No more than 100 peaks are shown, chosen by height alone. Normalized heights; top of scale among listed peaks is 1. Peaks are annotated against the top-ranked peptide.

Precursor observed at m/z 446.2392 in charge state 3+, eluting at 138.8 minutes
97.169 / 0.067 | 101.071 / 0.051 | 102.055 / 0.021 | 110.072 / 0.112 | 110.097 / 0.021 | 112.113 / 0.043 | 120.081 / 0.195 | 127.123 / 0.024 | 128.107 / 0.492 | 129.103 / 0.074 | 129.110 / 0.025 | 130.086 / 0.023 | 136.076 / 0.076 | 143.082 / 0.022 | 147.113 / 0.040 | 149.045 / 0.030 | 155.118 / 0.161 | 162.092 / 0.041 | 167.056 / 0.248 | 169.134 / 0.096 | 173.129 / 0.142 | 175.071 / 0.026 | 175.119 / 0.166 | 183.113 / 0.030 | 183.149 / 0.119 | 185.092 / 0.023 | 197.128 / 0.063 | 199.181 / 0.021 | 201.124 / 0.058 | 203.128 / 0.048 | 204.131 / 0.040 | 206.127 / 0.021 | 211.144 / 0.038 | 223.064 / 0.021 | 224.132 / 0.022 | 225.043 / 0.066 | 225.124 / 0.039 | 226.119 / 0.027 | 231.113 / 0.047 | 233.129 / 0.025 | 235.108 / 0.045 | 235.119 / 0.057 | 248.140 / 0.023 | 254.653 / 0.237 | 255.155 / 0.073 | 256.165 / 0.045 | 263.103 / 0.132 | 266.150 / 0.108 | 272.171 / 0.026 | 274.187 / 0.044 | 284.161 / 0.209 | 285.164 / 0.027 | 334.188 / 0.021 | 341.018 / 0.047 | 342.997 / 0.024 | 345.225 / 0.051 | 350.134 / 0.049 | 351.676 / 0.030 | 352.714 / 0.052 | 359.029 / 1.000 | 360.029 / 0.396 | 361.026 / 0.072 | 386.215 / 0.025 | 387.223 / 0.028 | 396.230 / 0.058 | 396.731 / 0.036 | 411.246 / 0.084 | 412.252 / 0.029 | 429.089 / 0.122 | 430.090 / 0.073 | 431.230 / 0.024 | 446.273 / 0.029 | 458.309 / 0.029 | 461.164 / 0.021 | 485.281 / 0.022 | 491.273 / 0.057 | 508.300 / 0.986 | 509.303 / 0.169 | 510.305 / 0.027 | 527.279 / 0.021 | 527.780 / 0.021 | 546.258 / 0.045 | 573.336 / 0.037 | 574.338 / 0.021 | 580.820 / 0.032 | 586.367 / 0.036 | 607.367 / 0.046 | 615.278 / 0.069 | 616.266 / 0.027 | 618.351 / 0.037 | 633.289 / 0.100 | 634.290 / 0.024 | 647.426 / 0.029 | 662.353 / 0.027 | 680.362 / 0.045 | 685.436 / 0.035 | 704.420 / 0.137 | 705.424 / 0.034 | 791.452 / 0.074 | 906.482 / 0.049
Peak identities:
y1: 175.12
y2: 274.19
y3: 411.25
y3++: 206.13
y4: 508.30
y4++: 254.65
y5: 607.37
y6: 704.42
y6++: 352.71
y7: 791.45
y7++: 396.23
y8: 906.48
y9++: 527.28
b2: 284.16
b3: 431.23
b4: 546.26
b5: 633.29
y4-NH3: 491.27
y7-H2O++: 387.22
b2-H2O: 266.15
b5-H2O: 615.28
b5-NH3: 616.27
a1: 128.11
a2: 256.17
internal PV-CO: 169.13
internal SP: 185.09
internal PV: 197.13
internal FD-CO: 235.11
internal PH: 235.12
internal FD: 263.10
internal VPH: 334.19
internal FDS: 350.13
immonium Q: 101.07
immonium H: 110.07
immonium F: 120.08
a1 iso1: 129.11
y4++ iso1: 255.16
b2 iso1: 285.16
y7++ iso1: 396.73
y3 iso1: 412.25
y4 iso1: 509.30
y4 iso2: 510.31
y9++ iso1: 527.78
b5 iso1: 634.29
y6 iso1: 705.42
Putative peptide: [Acetyl]-LQFDSPVPHVR, 90%
Formula: C61H93N17O17; Monoisotopic mass: 1335.6935 Da; Bond coverage: 9 of 10; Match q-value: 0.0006; Protein: Pyruvate kinase (Pyk, O62619); Protein positions: 36-46; Order taken from the database: L1-Q2

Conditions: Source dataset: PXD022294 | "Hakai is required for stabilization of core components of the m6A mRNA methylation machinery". Sample species: Drosophila melanogaster. The protein sample was treated with trypsin for digestion. Fragment spectra were generated by HCD and measured on Q Exactive Plus.